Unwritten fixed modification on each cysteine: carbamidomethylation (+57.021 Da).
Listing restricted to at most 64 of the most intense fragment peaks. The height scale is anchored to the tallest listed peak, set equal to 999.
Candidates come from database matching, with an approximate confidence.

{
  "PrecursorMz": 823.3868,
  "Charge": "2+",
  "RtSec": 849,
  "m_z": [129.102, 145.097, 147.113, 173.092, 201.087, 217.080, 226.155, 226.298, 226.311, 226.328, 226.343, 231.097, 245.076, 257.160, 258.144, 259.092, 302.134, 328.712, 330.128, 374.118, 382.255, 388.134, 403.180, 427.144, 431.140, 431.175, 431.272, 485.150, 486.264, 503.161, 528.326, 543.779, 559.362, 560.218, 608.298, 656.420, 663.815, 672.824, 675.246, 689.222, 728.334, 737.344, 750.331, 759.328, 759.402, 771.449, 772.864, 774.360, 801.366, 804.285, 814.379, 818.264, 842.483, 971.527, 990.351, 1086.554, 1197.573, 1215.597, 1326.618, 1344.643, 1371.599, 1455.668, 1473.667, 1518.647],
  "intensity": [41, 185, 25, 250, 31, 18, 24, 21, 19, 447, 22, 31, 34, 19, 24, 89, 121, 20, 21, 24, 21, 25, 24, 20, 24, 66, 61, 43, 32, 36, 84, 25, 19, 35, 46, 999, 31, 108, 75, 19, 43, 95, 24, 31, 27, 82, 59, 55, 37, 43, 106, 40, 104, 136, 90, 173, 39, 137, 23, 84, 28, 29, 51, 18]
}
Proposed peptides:
1. TAEEEDEADPKRQK	secure, 99%
Modifications: none
Monoisotopic mass: 1644.7591 Da
Mass error: -0.0 ppm
From protein: Parathymosin (Ptms, P04550)
Residues: 82-95
Measured neutral mass: 1644.759 Da
Residues whose order the peaks leave open: none
Peak annotations: 147.113 y1 | 431.272 y3 | 559.362 y4 | 656.420 y5 | 771.449 y6 | 842.483 y7 | 971.527 y8 | 486.264 y8²⁺ | 1086.554 y9 | 543.779 y9²⁺ | 1215.597 y10 | 608.298 y10²⁺ | 1344.643 y11 | 672.824 y11²⁺ | 1473.667 y12 | 737.344 y12²⁺ | 772.864 y13²⁺ | 173.092 b2 | 302.134 b3 | 431.175 b4 | 560.218 b5 | 675.246 b6 | 804.285 b7 | 990.351 b9 | 1371.599 b12 | 750.331 b13²⁺ | 129.102 y1-H2O | 257.160 y2-H2O | 258.144 y2-NH3 | 1197.573 y10-H2O | 1326.618 y11-H2O | 663.815 y11-H2O²⁺ | 1455.668 y12-H2O | 728.334 y12-H2O²⁺ | 145.097 a2 | 403.180 a4 | 814.379 prec-H2O²⁺ | 201.087 AE internal | 217.080 ED-CO internal | 226.155 PK internal | 231.097 EE-CO internal | 245.076 ED internal | 259.092 EE internal | 330.128 AEE internal | 374.118 EED internal | 382.255 PKR internal | 388.134 EEE internal | 431.140 DEAD internal | 503.161 EEED internal

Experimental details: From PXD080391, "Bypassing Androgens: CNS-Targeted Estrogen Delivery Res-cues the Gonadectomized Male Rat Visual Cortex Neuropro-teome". This sample is of Rattus norvegicus origin. The sample: strain: Brown Norway; material: visual cortex; treatment: orchiectomy. Enzymatic digestion was performed using trypsin. Tandem mass spectra were obtained on Orbitrap Exploris 480.